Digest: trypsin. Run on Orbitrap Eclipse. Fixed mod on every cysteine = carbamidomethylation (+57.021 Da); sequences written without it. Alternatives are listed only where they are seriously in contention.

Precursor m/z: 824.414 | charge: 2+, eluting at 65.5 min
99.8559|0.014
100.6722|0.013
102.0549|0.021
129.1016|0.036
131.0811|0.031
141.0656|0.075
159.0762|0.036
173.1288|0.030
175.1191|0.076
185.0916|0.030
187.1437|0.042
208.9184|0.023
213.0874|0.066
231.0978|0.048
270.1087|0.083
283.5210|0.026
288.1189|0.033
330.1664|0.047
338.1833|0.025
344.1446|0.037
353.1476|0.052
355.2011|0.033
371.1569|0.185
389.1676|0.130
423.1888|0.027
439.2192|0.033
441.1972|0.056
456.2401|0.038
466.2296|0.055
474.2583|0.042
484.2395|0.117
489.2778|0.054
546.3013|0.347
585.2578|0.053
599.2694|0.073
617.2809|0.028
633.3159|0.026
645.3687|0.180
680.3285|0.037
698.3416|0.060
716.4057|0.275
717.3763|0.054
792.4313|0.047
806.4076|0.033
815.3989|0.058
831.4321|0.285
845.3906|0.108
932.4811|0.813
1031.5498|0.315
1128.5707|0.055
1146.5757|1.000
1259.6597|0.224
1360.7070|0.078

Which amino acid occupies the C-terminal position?
R = arginine.

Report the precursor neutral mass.
That works out to 1646.813 Da: (m/z − 1.00728) × 2.

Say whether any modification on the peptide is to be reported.
None to report.

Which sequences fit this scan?
GTETIDVTDAVGSNIR (prob. 99%)

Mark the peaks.
imm E (102.0549), a2+ (131.0811), b2-H2O+ (141.0656), b2+ (159.0762), y1+ (175.1191), internal TE-H2O (213.0874), internal TE (231.0978), b3-H2O+ (270.1087), b3+ (288.1189), internal TID (330.1664), b4-H2O+ (371.1569), b4+ (389.1676), b5-H2O+ (484.2395), y4+ (489.2778), y5+ (546.3013), b6-H2O+ (599.2694), b6+ (617.2809), y6+ (645.3687), b7-H2O+ (698.3416), y7+ (716.4057), y8+ (831.4321), y9+ (932.4811), y10+ (1031.5498), y11-H2O+ (1128.5707), y11+ (1146.5757), y12+ (1259.6597), y13+ (1360.7070)

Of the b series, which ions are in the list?
b2, b3, b4 and b6.

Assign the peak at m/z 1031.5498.
m/z 1031.5498 is labelled y10+, which refers to the last 10 residues (VTDAVGSNIR), charge 1+.